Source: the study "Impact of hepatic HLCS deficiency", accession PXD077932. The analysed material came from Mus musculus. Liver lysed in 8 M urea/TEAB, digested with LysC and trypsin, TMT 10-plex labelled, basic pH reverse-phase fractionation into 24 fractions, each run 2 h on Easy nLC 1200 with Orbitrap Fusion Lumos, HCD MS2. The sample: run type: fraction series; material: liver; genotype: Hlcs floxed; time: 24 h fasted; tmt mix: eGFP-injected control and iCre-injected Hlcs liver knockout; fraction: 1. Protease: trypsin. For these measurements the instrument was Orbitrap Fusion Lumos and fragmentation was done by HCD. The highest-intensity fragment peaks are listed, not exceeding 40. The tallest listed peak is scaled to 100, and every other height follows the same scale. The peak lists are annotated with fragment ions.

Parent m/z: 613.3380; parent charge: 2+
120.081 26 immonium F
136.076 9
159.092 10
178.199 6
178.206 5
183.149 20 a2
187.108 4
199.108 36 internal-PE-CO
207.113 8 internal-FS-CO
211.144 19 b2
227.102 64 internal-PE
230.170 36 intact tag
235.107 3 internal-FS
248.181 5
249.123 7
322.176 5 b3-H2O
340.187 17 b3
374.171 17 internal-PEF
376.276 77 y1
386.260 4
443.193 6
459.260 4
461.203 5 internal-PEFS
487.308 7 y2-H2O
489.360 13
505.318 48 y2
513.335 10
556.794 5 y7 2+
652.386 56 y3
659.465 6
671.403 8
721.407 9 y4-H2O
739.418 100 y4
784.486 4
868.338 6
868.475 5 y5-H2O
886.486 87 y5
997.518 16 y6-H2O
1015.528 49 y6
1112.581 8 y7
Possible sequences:
1. LPEFSFEK(+229.16)	confident
Modifications: a TMT 6/10/11-plex tag on K8
Share of listed intensity explained: 87%
Backbone bonds with an ion: 7 of 7
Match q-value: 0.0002
Protein's organism: Mus musculus
Order taken from the database: none